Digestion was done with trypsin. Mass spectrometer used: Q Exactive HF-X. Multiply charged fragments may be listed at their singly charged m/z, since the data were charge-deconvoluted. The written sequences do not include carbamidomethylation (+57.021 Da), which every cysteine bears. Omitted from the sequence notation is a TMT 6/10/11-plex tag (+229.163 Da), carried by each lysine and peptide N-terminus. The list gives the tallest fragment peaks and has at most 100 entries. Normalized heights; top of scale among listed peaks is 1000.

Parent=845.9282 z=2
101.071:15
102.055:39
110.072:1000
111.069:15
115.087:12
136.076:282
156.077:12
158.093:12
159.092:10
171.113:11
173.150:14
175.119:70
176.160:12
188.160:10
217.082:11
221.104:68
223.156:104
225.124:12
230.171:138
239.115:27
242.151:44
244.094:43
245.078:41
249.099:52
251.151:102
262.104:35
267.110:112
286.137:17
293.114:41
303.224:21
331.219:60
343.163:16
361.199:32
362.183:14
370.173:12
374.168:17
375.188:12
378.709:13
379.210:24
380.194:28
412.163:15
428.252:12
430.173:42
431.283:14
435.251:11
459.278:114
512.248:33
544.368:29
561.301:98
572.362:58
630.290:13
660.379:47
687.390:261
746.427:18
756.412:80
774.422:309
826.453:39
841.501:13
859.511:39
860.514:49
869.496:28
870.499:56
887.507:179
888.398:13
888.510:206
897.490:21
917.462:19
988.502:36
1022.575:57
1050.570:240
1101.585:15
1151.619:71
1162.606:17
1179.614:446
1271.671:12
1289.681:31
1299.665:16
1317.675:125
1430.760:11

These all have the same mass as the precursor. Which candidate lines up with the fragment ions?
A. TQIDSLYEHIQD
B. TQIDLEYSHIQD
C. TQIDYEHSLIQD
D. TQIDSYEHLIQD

Choose A, TQIDSLYEHIQD.

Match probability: 99%
Assigned peaks: 110.07 (immonium H); 1179.61 (b8); 774.42 (b5); 136.08 (immonium Y); 687.39 (b4); 1050.57 (b7); 887.51 (b6); 230.17 (intact tag); 459.28 (b2); 267.11 (EH internal); 223.16 (HI-CO internal); 251.15 (HI internal); 756.41 (b5-H2O); 1151.62 (a8); 331.22 (b1); 572.36 (b3); 1022.58 (a7); 249.10 (EH-H2O internal); 242.15 (QI internal); 244.09 (y2-H2O); 430.17 (YEH internal); 245.08 (y2-NH3); 293.11 (YE internal); 102.06 (immonium E); 859.51 (a6); 262.10 (y2); 512.25 (y4); 544.37 (a3); 380.19 (EHI internal); 869.50 (b6-H2O); 239.12 (EH-CO internal); 379.21 (HIQ internal); 303.22 (a1); 746.43 (a5); 101.07 (immonium Q); 412.16 (YEH-H2O internal); 431.28 (a2); 362.18 (EHI-H2O internal); 375.19 (y3)